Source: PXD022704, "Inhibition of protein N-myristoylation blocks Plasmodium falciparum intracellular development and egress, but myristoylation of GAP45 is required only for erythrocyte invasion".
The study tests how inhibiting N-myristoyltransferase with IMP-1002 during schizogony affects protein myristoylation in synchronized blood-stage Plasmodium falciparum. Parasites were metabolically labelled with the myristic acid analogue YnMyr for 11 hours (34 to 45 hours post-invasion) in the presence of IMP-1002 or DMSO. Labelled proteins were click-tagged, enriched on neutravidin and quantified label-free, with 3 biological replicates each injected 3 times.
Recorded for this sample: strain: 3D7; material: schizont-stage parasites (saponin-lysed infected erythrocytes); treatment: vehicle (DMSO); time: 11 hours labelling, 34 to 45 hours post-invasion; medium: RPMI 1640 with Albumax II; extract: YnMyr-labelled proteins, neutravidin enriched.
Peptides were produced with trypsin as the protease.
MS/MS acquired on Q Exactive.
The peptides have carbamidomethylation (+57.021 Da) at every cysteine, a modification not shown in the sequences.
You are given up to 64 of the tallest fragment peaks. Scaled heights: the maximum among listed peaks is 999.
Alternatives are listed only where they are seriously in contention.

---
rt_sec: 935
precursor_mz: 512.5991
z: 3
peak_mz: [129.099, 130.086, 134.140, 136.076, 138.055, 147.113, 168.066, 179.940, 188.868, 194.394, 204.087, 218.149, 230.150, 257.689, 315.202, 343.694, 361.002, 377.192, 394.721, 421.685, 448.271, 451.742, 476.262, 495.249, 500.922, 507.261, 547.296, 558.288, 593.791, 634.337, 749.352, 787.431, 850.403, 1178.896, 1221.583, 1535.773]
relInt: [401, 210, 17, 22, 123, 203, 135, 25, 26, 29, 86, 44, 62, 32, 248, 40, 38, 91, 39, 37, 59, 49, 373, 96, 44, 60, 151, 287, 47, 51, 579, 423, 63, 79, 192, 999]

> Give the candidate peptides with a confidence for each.
RGYVASDTKNEPAK (confidence 99%)

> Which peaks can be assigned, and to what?
y1 = 147.113, y2 = 218.149, y3 = 315.202, y5 = 558.288, y6²⁺ = 343.694, y7 = 787.431, y9²⁺ = 495.249, b3 = 377.192, b4 = 476.262, b5 = 547.296, b6 = 634.337, b7 = 749.352, b8 = 850.403, b11 = 1221.583, y1-NH3 = 130.086, p = 1535.773, TK internal = 230.150, Imm-Y = 136.076

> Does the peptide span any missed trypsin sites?
Yes, 2; the enzyme did not cut after R1 and K9.

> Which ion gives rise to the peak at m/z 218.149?
m/z 218.149 is y2: the last 2 residues (AK), charge 1+.

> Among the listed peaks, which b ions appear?
b3, b4, b5, b6, b7, b8 and b11.

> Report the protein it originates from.
Elongation factor 1-alpha (PF3D7_1357000, Q8I0P6), residues 308 to 321.